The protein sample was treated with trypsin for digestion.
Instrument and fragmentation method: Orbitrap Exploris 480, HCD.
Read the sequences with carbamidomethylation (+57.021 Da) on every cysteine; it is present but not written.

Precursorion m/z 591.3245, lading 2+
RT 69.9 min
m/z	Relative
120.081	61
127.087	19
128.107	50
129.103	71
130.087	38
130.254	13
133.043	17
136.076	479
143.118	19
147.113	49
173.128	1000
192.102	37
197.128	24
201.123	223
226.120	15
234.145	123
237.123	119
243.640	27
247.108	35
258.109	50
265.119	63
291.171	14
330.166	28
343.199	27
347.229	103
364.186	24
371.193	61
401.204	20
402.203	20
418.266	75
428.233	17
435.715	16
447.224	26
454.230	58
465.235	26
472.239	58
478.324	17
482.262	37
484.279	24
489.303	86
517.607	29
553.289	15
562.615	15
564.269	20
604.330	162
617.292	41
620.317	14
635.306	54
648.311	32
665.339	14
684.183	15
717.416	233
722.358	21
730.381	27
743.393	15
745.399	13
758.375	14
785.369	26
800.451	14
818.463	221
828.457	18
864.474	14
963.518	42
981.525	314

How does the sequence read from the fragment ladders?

With a charge of 2+, the precursor at m/z 591.3245 amounts to 1180.634 Da as a neutral molecule.

From the C-terminus, the y series, with water plus one proton (19.018) as its origin:
y1 147.113: +128.095 = K
y2 234.145: +87.032 = S
y3 347.229: +113.084 = L/I
y4 418.266: +71.037 = A
y5 489.303: +71.037 = A
y6 604.330: +115.027 = D
y7 717.416: +113.086 = L/I
y8 818.463: +101.047 = T
y9 981.525: +163.062 = Y
MH+ minus the last y ion: 200.12 = a gap (could be L/I + S, or T + V, in either order)

Take a proton (1.007) as the start and read the b series from the N-terminus:
b2 201.123: +200.116 = a gap (could be L/I + S, or T + V, in either order)
b3 364.186: +163.063 = Y
b4 465.235: +101.049 = T

The steps fix (200.116 Da)YTLDAALSK, where a mass stands for residues that they leave open. L stands for leucine or isoleucine, which have the same mass.

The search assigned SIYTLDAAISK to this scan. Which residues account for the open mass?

SI accounts for the 200.116 gap (calc. 200.116).
Whole peptide: calculated 1180.634 Da, measured 1180.634.

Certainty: confident, 99%
What each peak is:
  147.113 y1
  234.145 y2
  347.229 y3
  418.266 y4
  489.303 y5
  604.330 y6
  717.416 y7
  818.463 y8
  981.525 y9
  201.123 b2
  364.186 b3
  465.235 b4
  129.103 y1-H2O
  130.087 y1-NH3
  800.451 y8-H2O
  963.518 y9-H2O
  482.262 y9-H2O 2+
  447.224 b4-H2O
  173.128 a2
  237.123 int. YT-CO
  247.108 int. YT-H2O
  258.109 int. DAA
  265.119 int. YT
  330.166 int. TLD
  343.199 int. AAIS
  371.193 int. LDAA
  401.204 int. TLDA
  136.076 Y immonium